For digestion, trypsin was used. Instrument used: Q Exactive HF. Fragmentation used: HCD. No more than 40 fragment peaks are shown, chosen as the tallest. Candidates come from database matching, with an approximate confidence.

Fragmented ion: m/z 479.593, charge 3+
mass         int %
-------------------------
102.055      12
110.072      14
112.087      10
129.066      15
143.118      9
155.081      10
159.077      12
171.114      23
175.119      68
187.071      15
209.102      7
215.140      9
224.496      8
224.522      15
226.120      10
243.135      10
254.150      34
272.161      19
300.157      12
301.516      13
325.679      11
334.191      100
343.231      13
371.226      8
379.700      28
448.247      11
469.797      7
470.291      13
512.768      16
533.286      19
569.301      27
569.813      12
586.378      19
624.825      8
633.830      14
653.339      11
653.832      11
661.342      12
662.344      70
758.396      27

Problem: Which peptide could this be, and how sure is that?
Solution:
* LGELEIDHAQRR - 99%

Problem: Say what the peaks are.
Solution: [(175.119, "y1"), (334.191, "y5 2+"), (448.247, "y7 2+"), (512.768, "y8 2+"), (633.830, "y10 2+"), (662.344, "y11 2+"), (171.114, "b2"), (300.157, "b3"), (325.679, "y5-NH3 2+"), (624.825, "y10-H2O 2+"), (653.339, "y11-H2O 2+"), (653.832, "y11-NH3 2+"), (143.118, "a2"), (272.161, "a3"), (159.077, "internal GE-CO"), (187.071, "internal GE"), (209.102, "internal HA"), (215.140, "internal EL-CO"), (243.135, "internal EL"), (102.055, "imm(E)"), (110.072, "imm(H)"), (112.087, "imm(R-NH3)")]